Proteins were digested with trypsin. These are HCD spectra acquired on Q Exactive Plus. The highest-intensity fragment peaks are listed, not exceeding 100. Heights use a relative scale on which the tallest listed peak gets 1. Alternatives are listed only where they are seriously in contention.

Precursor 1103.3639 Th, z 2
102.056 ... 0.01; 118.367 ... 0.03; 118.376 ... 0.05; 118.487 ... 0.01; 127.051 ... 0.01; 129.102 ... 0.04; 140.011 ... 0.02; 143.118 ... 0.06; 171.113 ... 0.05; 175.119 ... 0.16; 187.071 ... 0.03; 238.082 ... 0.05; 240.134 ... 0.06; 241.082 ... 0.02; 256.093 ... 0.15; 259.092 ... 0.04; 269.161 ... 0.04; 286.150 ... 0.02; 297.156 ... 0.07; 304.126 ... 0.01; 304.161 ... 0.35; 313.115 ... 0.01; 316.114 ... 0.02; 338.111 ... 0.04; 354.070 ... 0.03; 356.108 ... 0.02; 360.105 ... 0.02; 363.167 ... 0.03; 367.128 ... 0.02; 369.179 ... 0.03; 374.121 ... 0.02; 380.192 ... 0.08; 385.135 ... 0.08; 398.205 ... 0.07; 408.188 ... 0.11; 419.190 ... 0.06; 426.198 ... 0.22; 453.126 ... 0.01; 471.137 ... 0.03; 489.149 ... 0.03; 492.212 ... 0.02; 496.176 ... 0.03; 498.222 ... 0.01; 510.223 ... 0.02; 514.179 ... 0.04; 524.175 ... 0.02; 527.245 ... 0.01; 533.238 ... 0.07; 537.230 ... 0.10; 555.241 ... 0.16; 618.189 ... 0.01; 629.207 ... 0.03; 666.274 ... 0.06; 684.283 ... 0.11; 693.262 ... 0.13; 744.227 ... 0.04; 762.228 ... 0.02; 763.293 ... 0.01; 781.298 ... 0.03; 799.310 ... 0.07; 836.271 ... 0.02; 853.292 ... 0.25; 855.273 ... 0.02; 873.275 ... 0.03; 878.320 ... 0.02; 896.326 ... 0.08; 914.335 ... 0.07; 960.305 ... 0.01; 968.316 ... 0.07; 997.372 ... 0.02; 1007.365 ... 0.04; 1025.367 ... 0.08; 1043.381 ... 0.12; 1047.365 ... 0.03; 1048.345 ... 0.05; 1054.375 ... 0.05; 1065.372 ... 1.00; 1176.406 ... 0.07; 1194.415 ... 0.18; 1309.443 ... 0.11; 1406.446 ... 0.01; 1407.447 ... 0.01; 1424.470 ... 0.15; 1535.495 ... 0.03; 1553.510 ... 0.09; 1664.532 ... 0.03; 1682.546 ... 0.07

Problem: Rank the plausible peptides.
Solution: {"GLS[+79.9663]GEEEDDEPDC[+57.0215]C[+57.0215]NDER": 0.99}

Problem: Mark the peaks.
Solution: 102.06 [immonium E] | 143.12 [a2] | 171.11 [b2] | 175.12 [y1] | 187.07 [internal GE] | 240.13 [b3-H3PO4] | 241.08 [internal EE-H2O] | 259.09 [internal EE] | 286.15 [y2-H2O] | 297.16 [b4-H3PO4] | 304.16 [y2] | 316.11 [internal GEE] | 338.11 [b3] | 354.07 [internal S[+79.9663]GE] | 356.11 [internal EED-H2O] | 360.11 [internal EDD] | 374.12 [internal EED] | 419.19 [y3] | 426.20 [b5-H3PO4] | 489.15 [internal EEDD] | 496.18 [a5] | 524.18 [b5] | 555.24 [b6-H3PO4] | 684.28 [b7-H3PO4] | 693.26 [y5] | 799.31 [b8-H3PO4] | 836.27 [y6-NH3] | 853.29 [y6] | 914.34 [b9-H3PO4] | 968.32 [y7] | 1043.38 [b10-H3PO4] | 1047.37 [y8-H2O] | 1048.35 [y8-NH3] | 1054.38 [parent-H3PO4^2] | 1065.37 [y8] | 1176.41 [y9-H2O] | 1194.42 [y9] | 1309.44 [y10] | 1406.45 [y11-H2O] | 1407.45 [y11-NH3] | 1424.47 [y11] | 1535.50 [y12-H2O] | 1553.51 [y12] | 1664.53 [y13-H2O] | 1682.55 [y13]

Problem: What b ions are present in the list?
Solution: b2, b3 and b5.

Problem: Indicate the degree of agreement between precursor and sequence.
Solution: The m/z calculates to 1103.3647, so the error is -0.7 ppm.

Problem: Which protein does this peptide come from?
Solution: Putative ATP-dependent RNA helicase DHX57 (DHX57, Q6P158), residues 130 to 147.

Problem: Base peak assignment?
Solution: m/z 1065.372 is assigned as y8, that is, the last 8 residues (PDCCNDER), charge 1+.